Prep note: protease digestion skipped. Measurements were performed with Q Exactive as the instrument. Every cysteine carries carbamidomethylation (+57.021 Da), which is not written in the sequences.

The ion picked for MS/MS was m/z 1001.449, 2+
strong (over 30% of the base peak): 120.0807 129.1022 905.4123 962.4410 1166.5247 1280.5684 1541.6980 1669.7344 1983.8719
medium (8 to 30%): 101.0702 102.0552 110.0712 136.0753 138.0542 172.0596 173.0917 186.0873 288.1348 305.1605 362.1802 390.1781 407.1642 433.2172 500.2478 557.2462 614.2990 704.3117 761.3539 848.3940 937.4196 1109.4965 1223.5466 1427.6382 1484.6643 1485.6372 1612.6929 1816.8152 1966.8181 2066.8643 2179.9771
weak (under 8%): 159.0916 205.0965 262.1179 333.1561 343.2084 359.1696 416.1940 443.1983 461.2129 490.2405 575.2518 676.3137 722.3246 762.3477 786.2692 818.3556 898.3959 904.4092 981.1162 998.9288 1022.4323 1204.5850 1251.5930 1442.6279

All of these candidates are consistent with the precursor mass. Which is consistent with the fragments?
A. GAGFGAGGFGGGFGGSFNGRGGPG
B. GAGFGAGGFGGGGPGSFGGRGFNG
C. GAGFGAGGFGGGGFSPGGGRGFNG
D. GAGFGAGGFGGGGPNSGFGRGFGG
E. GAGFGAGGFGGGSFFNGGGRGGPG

A; GAGFGAGGFGGGFGGSFNGRGGPG. Matched b and y ions by option: 23 for A, 16 for B, 17 for C, 16 for D and 19 for E.

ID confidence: 0.99
Interpreted peaks: 101.0702 (a2+), 120.0807 (immonium F), 173.0917 (y2+), 186.0873 (b3+), 205.0965 (int(GF)), 262.1179 (int(FN)), 305.1605 (a4+), 333.1561 (b4+), 362.1802 (a5+), 390.1781 (b5+), 433.2172 (a6+), 443.1983 (b6-H2O+), 461.2129 (b6+), 500.2478 (y6+), 557.2462 (b8-H2O+), 575.2518 (b8+), 614.2990 (y7+), 704.3117 (b9-H2O+), 722.3246 (b9+), 761.3539 (y8+), 762.3477 (y18-H2O++), 818.3556 (b11-H2O+), 848.3940 (y9+), 905.4123 (y10+), 937.4196 (y22++), 962.4410 (y11+), 1022.4323 (b13-H2O+), 1109.4965 (y12+), 1166.5247 (y13+), 1223.5466 (y14+), 1280.5684 (y15+), 1427.6382 (y16+), 1484.6643 (y17+), 1485.6372 (b18-NH3+), 1541.6980 (y18+), 1669.7344 (y20+), 1816.8152 (y21+)